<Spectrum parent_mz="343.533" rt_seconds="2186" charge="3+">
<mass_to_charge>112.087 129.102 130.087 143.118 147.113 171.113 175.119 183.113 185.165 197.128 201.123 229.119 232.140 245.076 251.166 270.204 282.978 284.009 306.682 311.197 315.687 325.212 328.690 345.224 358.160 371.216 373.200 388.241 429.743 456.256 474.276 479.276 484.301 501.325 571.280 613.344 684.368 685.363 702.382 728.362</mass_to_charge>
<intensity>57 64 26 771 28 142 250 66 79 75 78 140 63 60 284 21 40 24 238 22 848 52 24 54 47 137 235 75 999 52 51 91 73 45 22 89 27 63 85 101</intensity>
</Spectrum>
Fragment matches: 175.119: y1 +R | 388.241: y3 +GR | 501.325: y4 +L | 251.166: y4(2+) | 315.687: y5(2+) +E | 373.200: y6(2+) +D | 429.743: y7(2+) +L | 479.276: y8(2+) +V | 171.113: b2 +AV | 371.216: y3-NH3 | 484.301: y4-NH3 | 613.344: y5-NH3 | 306.682: y5-H2O(2+) | 728.362: y6-NH3 | 143.118: a2 | 201.123: int LD-CO | 229.119: int LD | 245.076: int DE | 358.160: int LDE | 456.256: int ELGR | 112.087: imm. R-NH3
Possible identities: {"AVLDELGRR": 0.99}
Chemical formula: C43H77N15O14
Theoretical neutral mass: 1027.5774 Da
Share of listed intensity explained: 84%
Backbone bonds with an ion: 7 of 8
From protein: Endoribonuclease YbeY (YBEY, P58557)
Measured neutral mass: 1027.577 Da
Stretches of unproven order: G7-R8

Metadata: Sample organism: Homo sapiens. Proteins were subjected to digestion with trypsin. Fragmentation by HCD.